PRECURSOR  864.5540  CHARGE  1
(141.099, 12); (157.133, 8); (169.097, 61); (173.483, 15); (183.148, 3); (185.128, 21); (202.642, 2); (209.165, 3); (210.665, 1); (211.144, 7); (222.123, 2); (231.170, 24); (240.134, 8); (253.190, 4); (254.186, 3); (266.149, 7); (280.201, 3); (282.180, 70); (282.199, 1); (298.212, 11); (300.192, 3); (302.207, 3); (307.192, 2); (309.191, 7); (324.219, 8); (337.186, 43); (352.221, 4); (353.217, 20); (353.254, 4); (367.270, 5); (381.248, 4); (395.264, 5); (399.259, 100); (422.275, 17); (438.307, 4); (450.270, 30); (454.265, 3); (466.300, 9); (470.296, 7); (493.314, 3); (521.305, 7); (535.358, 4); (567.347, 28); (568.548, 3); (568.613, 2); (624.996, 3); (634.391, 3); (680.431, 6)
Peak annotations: 231.170 -> y2, 302.207 -> y3, 399.259 -> y4, 470.296 -> y5, 567.347 -> y6, 680.431 -> y7, 185.128 -> b2, 298.212 -> b3, 395.264 -> b4, 466.300 -> b5, 634.391 -> b7, 381.248 -> y4-H2O, 157.133 -> a2, 367.270 -> a4, 438.307 -> a5, 240.134 -> int. APA, 266.149 -> int. PAP, 282.180 -> int. LPA, 337.186 -> int. PAPA, 353.217 -> int. APAL, 450.270 -> int. PAPAL
Possible peptides:
- ALLPAPALV	strong
Chemical formula: C42H73N9O10; Calculated mass: 863.5480 Da; Error: -1.5 ppm; Intensity explained: 69%; Source protein: ATP-binding cassette sub-family C member 10 (ABCC10, Q5T3U5); Position in protein: 140-148; Organism: Homo sapiens; Precursor neutral mass: 863.547 Da; Residues whose order the peaks leave open: A1-L2, L8-V9

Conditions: The sample comes from Homo sapiens. Protease: none. MS/MS acquired on Orbitrap Fusion.